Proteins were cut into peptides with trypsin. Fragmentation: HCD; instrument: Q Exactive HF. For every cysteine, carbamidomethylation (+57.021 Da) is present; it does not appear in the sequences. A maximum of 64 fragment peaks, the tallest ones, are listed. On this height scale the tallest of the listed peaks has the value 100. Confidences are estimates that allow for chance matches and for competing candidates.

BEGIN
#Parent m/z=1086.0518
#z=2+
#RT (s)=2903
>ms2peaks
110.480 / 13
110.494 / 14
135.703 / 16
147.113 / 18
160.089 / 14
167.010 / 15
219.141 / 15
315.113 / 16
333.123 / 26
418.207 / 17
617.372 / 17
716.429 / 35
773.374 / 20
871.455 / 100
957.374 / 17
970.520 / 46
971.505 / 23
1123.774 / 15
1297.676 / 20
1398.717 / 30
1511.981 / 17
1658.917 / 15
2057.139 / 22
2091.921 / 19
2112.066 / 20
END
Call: MSNINNVTDIVVPEEALNAK
Confidence: 0.90
Modifications: none
Matched intensity: 36%
Measured neutral mass: 2170.089 Da
Order taken from the database: M1-N3, I4-V11, P13-A19
Annotation: y1 +K = 147.113, y8 = 871.455, y9 +V = 970.520, b3 +MSN = 333.123, b3-H2O = 315.113